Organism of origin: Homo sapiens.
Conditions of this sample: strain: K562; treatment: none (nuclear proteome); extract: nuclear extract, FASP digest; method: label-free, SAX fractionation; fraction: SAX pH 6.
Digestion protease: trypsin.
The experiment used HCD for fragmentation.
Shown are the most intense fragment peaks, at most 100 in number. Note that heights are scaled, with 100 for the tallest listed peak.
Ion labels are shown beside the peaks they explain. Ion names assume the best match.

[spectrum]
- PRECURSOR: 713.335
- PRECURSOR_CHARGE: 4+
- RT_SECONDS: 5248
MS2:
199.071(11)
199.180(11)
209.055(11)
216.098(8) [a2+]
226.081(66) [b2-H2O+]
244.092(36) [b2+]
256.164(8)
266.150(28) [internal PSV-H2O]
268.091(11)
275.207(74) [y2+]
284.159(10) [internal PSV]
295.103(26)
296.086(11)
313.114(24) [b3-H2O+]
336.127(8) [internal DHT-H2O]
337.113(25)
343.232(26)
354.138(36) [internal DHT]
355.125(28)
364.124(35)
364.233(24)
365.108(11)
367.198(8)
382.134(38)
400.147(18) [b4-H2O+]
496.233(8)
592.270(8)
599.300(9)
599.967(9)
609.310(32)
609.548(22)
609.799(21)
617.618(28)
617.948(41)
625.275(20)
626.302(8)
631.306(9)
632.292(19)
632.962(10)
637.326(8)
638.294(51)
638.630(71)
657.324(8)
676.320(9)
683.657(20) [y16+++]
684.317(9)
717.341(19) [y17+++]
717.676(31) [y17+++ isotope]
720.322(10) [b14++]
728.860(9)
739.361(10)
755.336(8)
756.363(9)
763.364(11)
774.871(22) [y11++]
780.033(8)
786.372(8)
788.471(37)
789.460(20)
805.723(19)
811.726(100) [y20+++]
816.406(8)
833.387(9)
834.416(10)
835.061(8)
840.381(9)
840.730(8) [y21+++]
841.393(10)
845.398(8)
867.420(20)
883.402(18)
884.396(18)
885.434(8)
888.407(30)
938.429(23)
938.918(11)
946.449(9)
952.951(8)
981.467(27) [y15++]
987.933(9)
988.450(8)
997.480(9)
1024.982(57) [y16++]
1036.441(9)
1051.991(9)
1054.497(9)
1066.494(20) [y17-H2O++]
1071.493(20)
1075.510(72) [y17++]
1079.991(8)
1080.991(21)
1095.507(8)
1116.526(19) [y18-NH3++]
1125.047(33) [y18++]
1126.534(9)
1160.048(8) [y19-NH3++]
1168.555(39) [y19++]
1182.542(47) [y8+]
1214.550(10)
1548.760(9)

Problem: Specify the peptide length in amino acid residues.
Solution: Residue count: 24.

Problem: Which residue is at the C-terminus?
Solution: K (lysine).

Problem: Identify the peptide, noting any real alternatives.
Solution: ENSSPSVTSANLDHTKPC(+57.02)WYWDKK
Confidence in the match: 99%

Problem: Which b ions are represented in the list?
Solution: b2 and b14.